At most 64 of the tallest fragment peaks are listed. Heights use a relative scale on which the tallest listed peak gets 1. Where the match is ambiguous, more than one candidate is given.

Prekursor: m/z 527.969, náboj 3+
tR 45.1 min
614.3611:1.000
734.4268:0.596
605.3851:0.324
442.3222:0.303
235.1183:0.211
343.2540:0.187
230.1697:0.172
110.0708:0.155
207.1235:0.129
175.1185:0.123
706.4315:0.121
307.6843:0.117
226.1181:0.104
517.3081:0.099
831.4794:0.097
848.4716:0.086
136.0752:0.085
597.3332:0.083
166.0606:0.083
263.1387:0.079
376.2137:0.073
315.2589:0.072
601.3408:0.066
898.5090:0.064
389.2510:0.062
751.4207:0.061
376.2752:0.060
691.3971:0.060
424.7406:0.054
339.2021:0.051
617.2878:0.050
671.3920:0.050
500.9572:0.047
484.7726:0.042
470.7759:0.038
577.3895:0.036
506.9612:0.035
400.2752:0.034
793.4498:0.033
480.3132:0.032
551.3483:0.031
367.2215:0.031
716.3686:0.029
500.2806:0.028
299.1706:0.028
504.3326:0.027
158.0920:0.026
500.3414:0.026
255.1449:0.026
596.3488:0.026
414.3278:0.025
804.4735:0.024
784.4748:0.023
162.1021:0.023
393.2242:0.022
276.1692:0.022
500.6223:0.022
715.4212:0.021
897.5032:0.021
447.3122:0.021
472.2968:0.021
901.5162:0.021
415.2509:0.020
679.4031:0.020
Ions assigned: imm(H) at 110.0708, imm(Y) at 136.0752, y1-NH3 at 158.0920, y1 at 175.1185, int. PH-CO at 207.1235, int. PQ at 226.1181, whole tag at 230.1697, int. PH at 235.1183, int. VY at 263.1387, y2 at 276.1692, y5-NH3(2+) at 299.1706, y5(2+) at 307.6843, a1 at 315.2589, int. PQL at 339.2021, b1 at 343.2540, y6(2+) at 376.2137, y3 at 389.2510, a2 at 414.3278, y7(2+) at 424.7406, b2 at 442.3222, b6(2+) at 484.7726, y4-NH3 at 500.2806, y4 at 517.3081, a3 at 577.3895, y5-H2O at 596.3488, b8(2+) at 597.3332, b3 at 605.3851, y5 at 614.3611, a4 at 706.4315, b4 at 734.4268, y6 at 751.4207, b5 at 831.4794, y7 at 848.4716
Putative peptide: (tmt)-IVYEPHPQLTR
ID confidence: almost certain
Molecular formula: C70[13C]4H117N18[15N]O19 | Matched intensity: 81% | Backbone bonds with an ion: 10 of 10 | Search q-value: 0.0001 | Observed mass: 1580.885 Da

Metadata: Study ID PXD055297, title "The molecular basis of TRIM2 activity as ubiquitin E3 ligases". Organisms in this study: Homo sapiens and Mus musculus. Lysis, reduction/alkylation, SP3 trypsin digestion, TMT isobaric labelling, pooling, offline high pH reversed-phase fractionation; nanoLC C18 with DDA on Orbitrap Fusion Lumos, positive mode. Proteins were digested with trypsin. For these spectra the fragmentation method was HCD.